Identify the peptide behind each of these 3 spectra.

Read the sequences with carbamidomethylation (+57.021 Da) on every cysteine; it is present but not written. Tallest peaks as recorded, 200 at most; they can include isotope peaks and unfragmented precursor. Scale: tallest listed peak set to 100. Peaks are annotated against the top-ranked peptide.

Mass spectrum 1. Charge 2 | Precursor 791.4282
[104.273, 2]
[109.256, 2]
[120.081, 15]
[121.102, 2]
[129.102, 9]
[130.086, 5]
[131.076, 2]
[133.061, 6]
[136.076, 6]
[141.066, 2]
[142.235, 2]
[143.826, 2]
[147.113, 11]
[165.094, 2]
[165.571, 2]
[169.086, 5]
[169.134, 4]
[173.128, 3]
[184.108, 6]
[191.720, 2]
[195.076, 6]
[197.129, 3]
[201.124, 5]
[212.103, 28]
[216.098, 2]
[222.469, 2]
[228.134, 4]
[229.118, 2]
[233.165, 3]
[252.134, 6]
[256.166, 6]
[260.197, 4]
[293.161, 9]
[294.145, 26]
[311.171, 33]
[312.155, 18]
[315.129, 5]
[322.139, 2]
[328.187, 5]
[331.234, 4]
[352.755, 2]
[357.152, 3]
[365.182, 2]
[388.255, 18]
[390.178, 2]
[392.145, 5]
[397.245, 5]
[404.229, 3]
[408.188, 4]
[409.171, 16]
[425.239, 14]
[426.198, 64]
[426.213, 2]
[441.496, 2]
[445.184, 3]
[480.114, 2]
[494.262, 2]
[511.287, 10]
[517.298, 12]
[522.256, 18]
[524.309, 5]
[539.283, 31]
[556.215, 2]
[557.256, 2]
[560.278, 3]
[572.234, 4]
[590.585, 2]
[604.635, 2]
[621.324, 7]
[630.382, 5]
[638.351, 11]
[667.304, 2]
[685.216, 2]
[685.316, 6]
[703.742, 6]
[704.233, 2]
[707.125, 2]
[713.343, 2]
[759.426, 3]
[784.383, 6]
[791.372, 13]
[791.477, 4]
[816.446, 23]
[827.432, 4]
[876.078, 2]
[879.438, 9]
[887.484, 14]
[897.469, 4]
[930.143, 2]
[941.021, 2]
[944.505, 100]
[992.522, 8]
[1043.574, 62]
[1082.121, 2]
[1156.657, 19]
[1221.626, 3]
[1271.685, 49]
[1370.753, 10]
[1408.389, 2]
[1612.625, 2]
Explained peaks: [(147.113, "y1 +K"), (260.197, "y2 +I"), (331.234, "y3 +A"), (388.255, "y4 +G"), (517.298, "y5 +E"), (630.382, "y6 +I"), (759.426, "y7 +E"), (816.446, "y8 +G"), (887.484, "y9 +A"), (944.505, "y10 +G"), (1043.574, "y11 +V"), (1156.657, "y12 +I"), (1271.685, "y13 +D"), (1370.753, "y14 +V"), (212.103, "b2 +NP"), (311.171, "b3 +V"), (426.198, "b4 +D"), (539.283, "b5 +I"), (638.351, "b6 +V"), (129.102, "y1-18"), (130.086, "y1-17"), (195.076, "b2-17"), (293.161, "b3-18"), (294.145, "b3-17"), (408.188, "b4-18"), (409.171, "b4-17"), (522.256, "b5-17"), (621.324, "b6-17"), (184.108, "a2"), (511.287, "a5"), (169.134, "internal-PV-28"), (197.129, "internal-PV"), (201.124, "internal-DI-28"), (228.134, "internal-VGA"), (229.118, "internal-DI"), (312.155, "internal-PVD"), (315.129, "internal-GAGE"), (328.187, "internal-VDI"), (425.239, "internal-PVDI"), (524.309, "internal-PVDIV")]
Possible sequences:
1. NPVDIVGAGEIEGAIK 0.99
Chemical formula: C69H116N18O24
Explained intensity: 77%
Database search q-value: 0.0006
From protein: Glycosyltransferase (UGT71AT4, A0A977TID5)
Position in protein: 417-432
Neutral mass: 1580.842 Da

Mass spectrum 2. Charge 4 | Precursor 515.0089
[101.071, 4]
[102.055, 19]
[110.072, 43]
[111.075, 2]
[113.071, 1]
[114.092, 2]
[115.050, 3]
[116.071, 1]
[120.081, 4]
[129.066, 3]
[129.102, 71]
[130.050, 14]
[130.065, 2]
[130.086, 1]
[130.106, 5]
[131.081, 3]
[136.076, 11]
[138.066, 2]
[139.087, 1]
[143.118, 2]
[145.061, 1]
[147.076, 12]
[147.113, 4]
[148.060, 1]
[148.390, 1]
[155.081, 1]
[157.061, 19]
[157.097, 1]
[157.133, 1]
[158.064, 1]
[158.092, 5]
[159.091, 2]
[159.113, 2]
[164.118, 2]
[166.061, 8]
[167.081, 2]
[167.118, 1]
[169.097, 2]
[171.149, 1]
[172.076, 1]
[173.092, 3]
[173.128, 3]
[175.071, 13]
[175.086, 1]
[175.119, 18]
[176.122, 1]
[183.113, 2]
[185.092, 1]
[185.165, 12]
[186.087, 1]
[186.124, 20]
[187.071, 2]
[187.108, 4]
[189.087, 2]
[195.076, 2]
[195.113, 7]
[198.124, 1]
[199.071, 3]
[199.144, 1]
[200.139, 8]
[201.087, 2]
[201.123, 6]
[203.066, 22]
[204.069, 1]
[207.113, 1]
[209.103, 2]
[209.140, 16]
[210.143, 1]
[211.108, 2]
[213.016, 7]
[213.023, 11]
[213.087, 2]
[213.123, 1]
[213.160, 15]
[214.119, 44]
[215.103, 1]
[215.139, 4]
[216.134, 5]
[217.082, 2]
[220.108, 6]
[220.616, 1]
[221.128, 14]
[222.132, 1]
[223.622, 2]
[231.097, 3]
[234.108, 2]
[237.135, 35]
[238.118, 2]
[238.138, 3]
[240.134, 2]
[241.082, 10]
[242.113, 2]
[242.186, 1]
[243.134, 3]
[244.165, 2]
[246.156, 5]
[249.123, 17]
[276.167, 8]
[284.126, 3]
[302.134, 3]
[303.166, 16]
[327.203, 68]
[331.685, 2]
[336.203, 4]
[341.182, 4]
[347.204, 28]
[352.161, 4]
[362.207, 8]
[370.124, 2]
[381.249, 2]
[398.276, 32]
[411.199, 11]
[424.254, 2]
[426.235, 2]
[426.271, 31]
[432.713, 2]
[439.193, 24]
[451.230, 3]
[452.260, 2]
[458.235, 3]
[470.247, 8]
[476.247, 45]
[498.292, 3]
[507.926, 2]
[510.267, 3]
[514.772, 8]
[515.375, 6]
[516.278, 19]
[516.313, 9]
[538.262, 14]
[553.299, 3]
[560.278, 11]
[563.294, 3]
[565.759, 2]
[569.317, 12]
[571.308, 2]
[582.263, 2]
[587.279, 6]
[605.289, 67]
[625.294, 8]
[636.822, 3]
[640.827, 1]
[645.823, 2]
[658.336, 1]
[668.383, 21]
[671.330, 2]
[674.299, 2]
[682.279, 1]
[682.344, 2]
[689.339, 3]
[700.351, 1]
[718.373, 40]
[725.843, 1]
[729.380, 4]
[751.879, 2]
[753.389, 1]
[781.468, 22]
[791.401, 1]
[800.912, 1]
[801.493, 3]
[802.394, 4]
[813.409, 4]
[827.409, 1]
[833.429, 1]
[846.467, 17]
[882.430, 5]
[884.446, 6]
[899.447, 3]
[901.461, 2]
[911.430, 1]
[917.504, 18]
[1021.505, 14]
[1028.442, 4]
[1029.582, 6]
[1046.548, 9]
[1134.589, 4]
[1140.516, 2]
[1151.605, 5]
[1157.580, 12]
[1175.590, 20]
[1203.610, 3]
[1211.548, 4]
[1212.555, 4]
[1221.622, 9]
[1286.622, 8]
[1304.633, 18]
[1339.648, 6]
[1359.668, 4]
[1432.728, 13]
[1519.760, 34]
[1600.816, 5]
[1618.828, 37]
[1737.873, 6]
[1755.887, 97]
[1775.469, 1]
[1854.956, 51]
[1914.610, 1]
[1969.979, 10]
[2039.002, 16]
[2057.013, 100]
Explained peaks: [(175.119, "y1 +R"), (276.167, "y2 +T"), (347.204, "y3 +A"), (476.247, "y4 +E"), (605.289, "y5 +E"), (718.373, "y6 +I"), (846.467, "y7 +K"), (917.504, "y8 +A"), (1046.548, "y9 +E"), (1175.590, "y10 +E"), (1304.633, "y11 +E"), (1432.728, "y12 +K"), (1519.760, "y13 +S"), (1618.828, "y14 +V"), (1755.887, "y15 +H"), (1854.956, "y16 +V"), (1969.979, "y17 +D"), (203.066, "b2 +SD"), (302.134, "b3 +V"), (439.193, "b4 +H"), (538.262, "b5 +V"), (625.294, "b6 +S"), (753.389, "b7 +K"), (882.430, "b8 +E"), (1140.516, "b10 +EE"), (1211.548, "b11 +A"), (1339.648, "b12 +K"), (158.092, "y1-17"), (458.235, "y4-18"), (587.279, "y5-18"), (1157.580, "y10-18"), (1286.622, "y11-18"), (1600.816, "y14-18"), (800.912, "y14-18^2"), (1737.873, "y15-18"), (284.126, "b3-18"), (432.713, "b8-18^2"), (175.071, "a2"), (411.199, "a4"), (510.267, "a5"), (2057.013, "parent"), (155.081, "internal-AT-18"), (159.113, "internal-VS-28"), (169.097, "internal-VS-18"), (173.092, "internal-AT"), (187.108, "internal-VS"), (198.124, "internal-SK-18"), (200.139, "internal-AK"), (201.087, "internal-EA"), (209.140, "internal-VH-28"), (215.103, "internal-DV"), (215.139, "internal-IE-28"), (216.134, "internal-SK"), (237.135, "internal-VH"), (242.186, "internal-KI"), (243.134, "internal-IE"), (336.203, "internal-VHV"), (352.161, "internal-DVH"), (451.230, "internal-DVHV"), (452.260, "internal-HVSK"), (102.055, "Imm-E"), (110.072, "Imm-H"), (111.075, "Imm-H iso1"), (176.122, "y1 iso1"), (204.069, "b2 iso1"), (210.143, "internal-VH-28 iso1"), (238.138, "internal-VH iso1"), (1212.555, "b11 iso1")]
Possible sequences:
1. SDVHVSKEEEAKIEEATR 0.99
Chemical formula: C85H141N25O34
Explained intensity: 54%
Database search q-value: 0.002
Neutral mass: 2056.006 Da

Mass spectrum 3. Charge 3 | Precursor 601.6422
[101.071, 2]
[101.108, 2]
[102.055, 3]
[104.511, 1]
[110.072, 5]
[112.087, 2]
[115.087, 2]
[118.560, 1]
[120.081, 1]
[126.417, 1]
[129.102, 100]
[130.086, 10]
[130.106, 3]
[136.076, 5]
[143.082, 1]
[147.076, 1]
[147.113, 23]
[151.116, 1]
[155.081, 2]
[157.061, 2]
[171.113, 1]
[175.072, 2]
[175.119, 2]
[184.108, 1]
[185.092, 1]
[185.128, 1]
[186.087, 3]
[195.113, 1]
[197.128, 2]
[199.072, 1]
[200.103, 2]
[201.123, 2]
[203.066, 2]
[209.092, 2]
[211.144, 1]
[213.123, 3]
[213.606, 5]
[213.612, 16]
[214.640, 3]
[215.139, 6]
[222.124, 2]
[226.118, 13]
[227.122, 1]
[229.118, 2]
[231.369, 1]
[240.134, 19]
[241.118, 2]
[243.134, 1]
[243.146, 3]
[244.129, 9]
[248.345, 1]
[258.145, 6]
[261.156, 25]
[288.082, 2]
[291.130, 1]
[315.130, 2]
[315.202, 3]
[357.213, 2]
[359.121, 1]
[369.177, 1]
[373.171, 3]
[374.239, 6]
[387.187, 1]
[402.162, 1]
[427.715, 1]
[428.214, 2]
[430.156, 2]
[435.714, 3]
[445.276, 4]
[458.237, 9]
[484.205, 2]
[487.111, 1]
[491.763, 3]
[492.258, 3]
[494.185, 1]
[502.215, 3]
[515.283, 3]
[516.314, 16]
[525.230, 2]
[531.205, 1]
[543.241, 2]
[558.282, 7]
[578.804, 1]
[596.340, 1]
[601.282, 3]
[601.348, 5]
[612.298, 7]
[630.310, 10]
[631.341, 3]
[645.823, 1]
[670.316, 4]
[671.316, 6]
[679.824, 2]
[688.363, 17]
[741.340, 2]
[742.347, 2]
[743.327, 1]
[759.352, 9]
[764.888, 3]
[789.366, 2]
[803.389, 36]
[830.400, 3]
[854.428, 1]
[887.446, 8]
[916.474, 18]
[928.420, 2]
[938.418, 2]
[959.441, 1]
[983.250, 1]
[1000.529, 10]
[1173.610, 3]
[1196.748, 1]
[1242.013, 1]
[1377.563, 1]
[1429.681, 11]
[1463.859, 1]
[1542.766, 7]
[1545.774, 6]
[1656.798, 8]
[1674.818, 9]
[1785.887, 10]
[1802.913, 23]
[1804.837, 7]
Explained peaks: [(147.113, "y1 +K"), (445.276, "y4 +AVQ"), (1542.766, "y13"), (261.156, "b2 +FL"), (374.239, "b3 +L"), (679.824, "b11^2"), (1429.681, "b12 +A"), (764.888, "b13^2 +V"), (1656.798, "b14 +Q"), (129.102, "y1-18"), (130.086, "y1-17"), (258.145, "y2-17"), (357.213, "y3-17"), (243.146, "b2-18"), (671.316, "b11-17^2"), (1802.913, "parent"), (101.071, "Imm-Q"), (101.108, "Imm-K"), (102.055, "Imm-E"), (120.081, "Imm-F"), (136.076, "Imm-Y"), (130.106, "y1-18 iso1")]
Possible sequences:
1. FLLKDNGEYFMAVQK 0.90
Chemical formula: C84H127N19O23S
Explained intensity: 39%
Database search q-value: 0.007
Neutral mass: 1801.905 Da

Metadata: The material is from Nicotiana benthamiana. Proteins were cut into peptides with trypsin. Note that fragments of known charge are reported as if singly charged.